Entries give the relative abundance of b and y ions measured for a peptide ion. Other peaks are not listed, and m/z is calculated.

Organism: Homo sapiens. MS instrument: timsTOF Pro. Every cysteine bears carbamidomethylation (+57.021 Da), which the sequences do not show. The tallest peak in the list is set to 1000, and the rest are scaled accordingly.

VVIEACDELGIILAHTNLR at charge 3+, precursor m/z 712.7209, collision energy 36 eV
199.144 (209) [b2]
288.203 (251) [y2]
312.228 (303) [b3]
320.680 (233) [y5 2+]
402.246 (237) [y3]
441.271 (219) [b4]
469.283 (313) [y8 2+]
503.294 (484) [y4]
512.308 (254) [b5]
554.335 (289) [y10 2+]
610.877 (401) [y11 2+]
640.353 (1000) [y5]
675.399 (401) [y12 2+]
711.390 (369) [y6]
732.912 (387) [y13 2+]
812.927 (209) [y14 2+]
817.435 (94) [b15 2+]
824.474 (376) [y7]
848.446 (443) [y15 2+]
912.967 (129) [y16 2+]
916.408 (244) [b8]
937.558 (324) [y8]
969.509 (164) [y17 2+]
1019.044 (181) [y18 2+]
1050.642 (213) [y9]
1107.663 (206) [y10]
1199.598 (77) [b11]
1349.790 (129) [y12]

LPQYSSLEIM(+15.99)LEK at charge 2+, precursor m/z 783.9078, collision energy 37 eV
339.203 (910) [b3]
389.239 (577) [y3]
502.266 (128) [b4]
536.275 (128) [y4]
589.298 (539) [b5]
649.359 (885) [y5]
778.401 (615) [y6]
891.486 (1000) [y7]
918.457 (154) [b8]
1065.550 (154) [y9]
1228.613 (295) [y10]
1356.672 (628) [y11]

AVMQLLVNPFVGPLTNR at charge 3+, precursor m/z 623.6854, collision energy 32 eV
289.162 (360) [y2]
300.677 (568) [y5 2+]
302.153 (223) [b3]
378.722 (525) [y7 2+]
390.210 (345) [y3]
430.212 (396) [b4]
500.782 (410) [y9 2+]
503.294 (166) [y4]
543.296 (403) [b5]
600.346 (748) [y5]
656.380 (532) [b6]
657.368 (971) [y6]
755.448 (417) [b7]
756.436 (1000) [y7]
869.491 (209) [b8]
903.505 (417) [y8]
966.544 (216) [b9]
1000.557 (101) [y9]
1114.600 (273) [y10]
1213.669 (216) [y11]

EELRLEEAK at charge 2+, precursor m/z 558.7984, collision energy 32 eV
218.150 (665) [y2]
259.092 (1000) [b2]
347.193 (390) [y3]
372.177 (421) [b3]
476.235 (262) [y4]
528.278 (500) [b4]
589.319 (335) [y5]
641.362 (402) [b5]
745.420 (372) [y6]
770.404 (738) [b6]
858.504 (433) [y7]
899.447 (799) [b7]
970.484 (305) [b8]
987.547 (61) [y8]

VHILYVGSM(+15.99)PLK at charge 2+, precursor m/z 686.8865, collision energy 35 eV
237.135 (545) [b2]
350.219 (1000) [b3]
357.250 (520) [y3]
463.303 (383) [b4]
504.285 (312) [y4]
591.317 (351) [y5]
626.366 (390) [b5]
648.339 (532) [y6]
725.434 (247) [b6]
747.407 (71) [y7]
782.456 (286) [b7]
869.488 (227) [b8]
910.470 (416) [y8]
1016.523 (266) [b9]
1023.554 (422) [y9]
1136.638 (377) [y10]

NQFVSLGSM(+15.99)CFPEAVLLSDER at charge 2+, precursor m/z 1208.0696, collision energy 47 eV
390.177 (1000) [b3]
419.188 (622) [y3]
489.246 (988) [b4]
506.221 (792) [y4]
576.278 (927) [b5]
619.305 (561) [y5]
689.362 (573) [b6]
732.389 (512) [y6]
746.383 (305) [b7]
902.494 (122) [y8]
980.451 (427) [b9]
1128.589 (134) [y10]
1275.658 (537) [y11]
1287.550 (524) [b11]

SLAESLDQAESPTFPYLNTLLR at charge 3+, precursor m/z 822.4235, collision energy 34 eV
201.123 (475) [b2]
288.203 (350) [y2]
401.203 (600) [b4]
401.287 (169) [y3]
488.235 (250) [b5]
495.293 (650) [y8 2+]
502.335 (144) [y4]
568.827 (775) [y9 2+]
601.319 (413) [b6]
616.378 (694) [y5]
667.877 (1000) [y11 2+]
711.393 (619) [y12 2+]
716.346 (294) [b7]
729.462 (137) [y6]
775.914 (275) [y13 2+]
811.433 (406) [y14 2+]
844.405 (394) [b8]
875.462 (400) [y15 2+]
892.525 (425) [y7]
915.442 (337) [b9]
932.976 (356) [y16 2+]
989.578 (481) [y8]
1044.484 (69) [b10]
1131.516 (219) [b11]
1136.646 (144) [y9]
1237.694 (294) [y10]
1421.779 (550) [y12]

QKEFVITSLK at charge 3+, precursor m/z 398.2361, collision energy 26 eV
260.197 (229) [y2]
347.229 (1000) [y3]
386.203 (676) [b3]
448.277 (505) [y4]
533.272 (543) [b4]
561.361 (943) [y5]
632.340 (95) [b5]
660.429 (409) [y6]

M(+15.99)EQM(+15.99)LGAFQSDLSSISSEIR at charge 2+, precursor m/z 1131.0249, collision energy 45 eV
405.144 (1000) [b3]
417.246 (97) [y3]
504.278 (347) [y4]
552.179 (500) [b4]
591.310 (521) [y5]
665.263 (729) [b5]
704.394 (431) [y6]
722.285 (590) [b6]
791.426 (424) [y7]
793.322 (361) [b7]
878.458 (215) [y8]
940.390 (271) [b8]
991.542 (278) [y9]
1068.449 (500) [b9]
1106.569 (333) [y10]
1193.601 (424) [y11]
1270.508 (292) [b11]
1321.659 (97) [y12]
1383.592 (69) [b12]
1468.728 (188) [y13]